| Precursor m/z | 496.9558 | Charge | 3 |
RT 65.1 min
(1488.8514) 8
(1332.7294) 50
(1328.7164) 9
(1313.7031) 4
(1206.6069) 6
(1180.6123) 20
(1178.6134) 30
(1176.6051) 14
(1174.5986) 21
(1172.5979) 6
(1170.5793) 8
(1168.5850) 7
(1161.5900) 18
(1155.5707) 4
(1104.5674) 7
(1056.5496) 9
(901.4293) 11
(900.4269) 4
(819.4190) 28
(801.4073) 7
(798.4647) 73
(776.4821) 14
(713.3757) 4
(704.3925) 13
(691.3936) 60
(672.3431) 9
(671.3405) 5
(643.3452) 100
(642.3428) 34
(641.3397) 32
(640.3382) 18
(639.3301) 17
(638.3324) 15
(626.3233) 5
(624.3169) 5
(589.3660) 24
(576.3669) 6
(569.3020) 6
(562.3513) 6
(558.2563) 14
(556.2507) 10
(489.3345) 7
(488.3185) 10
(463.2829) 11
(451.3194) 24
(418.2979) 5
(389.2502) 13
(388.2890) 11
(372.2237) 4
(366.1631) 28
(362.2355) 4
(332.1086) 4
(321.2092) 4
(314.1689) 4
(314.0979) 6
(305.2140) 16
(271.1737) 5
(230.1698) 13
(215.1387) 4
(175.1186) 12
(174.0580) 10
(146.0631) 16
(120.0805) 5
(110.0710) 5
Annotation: y1 at 451.3194, y4 at 798.4647, b1 at 362.2355, b2 at 463.2829, b3 at 576.3669, b4 at 691.3936, prec at 1488.8514, tag ion at 305.2140
Call: (+304.21)-GTLDPVEK(+304.21) with a sodium ion in place of a proton (+21.982 Da); the site is not settled - high, 90%
Source protein: Heat shock cognate 71 kDa protein (Hspa8, P63017) | Position in protein: 312-319 | Precursor neutral mass: 1487.846 Da

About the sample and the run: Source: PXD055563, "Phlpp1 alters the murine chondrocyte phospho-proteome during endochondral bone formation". The sample was obtained from Mus musculus. Sample conditions: material: chondrocytes; extract: total protein (unenriched); fraction: 01. The peptides come from proteins digested with trypsin. For these measurements the instrument was Orbitrap Fusion Lumos.